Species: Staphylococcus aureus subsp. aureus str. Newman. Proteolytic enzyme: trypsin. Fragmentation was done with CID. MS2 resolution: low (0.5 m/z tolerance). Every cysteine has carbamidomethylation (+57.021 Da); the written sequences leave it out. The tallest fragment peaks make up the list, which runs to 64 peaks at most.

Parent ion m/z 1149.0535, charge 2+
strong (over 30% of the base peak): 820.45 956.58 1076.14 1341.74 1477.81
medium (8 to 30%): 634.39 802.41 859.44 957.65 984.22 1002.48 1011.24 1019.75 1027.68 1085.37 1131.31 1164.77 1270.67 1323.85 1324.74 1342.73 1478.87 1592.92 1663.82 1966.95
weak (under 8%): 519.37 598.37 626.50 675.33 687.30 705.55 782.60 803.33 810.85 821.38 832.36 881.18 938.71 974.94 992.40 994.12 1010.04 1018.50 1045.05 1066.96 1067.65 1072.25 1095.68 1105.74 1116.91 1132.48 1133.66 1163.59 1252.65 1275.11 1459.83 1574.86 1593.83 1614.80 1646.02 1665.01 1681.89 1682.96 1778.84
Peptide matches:
- FENKDAN[Deamidated]GQQHAPGWGLDALK: confident
Chemical formula: C101H149N29O33
Precursor error: +2.3 ppm
Matched intensity: 73%
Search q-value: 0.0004
Protein: Uncharacterized protein (NWMN_0347, A0A0H3K6W6)
Order not shown by the fragments: F1-E2, N3-K4, G8-Q10, P13-W15, G16-D18, L20-K21
Fragment ions: 956.58 (y9); 1027.68 (y10); 1164.77 (y11); 1477.81 (y14); 1592.92 (y15); 1778.84 (y17); 1011.24 (y19^2); 519.37 (b4); 634.39 (b5); 705.55 (b6); 820.45 (b7); 1270.67 (b11); 1341.74 (b12); 1681.89 (b15); 1966.95 (b18); 984.22 (b18^2); 1019.75 (b19^2); 598.37 (y6-H2O); 938.71 (y9-H2O); 1459.83 (y14-H2O); 1574.86 (y15-H2O); 1646.02 (y16-H2O); 687.30 (b6-H2O); 802.41 (b7-H2O); 859.44 (b8-H2O); 1252.65 (b11-H2O); 1324.74 (b12-NH3); 1663.82 (y16 or b15-H2O); 821.38 (b7 iso1); 957.65 (y9 iso1); 1342.73 (b12 iso1); 1478.87 (y14 iso1); 1593.83 (y15 iso1); 1682.96 (b15 iso1)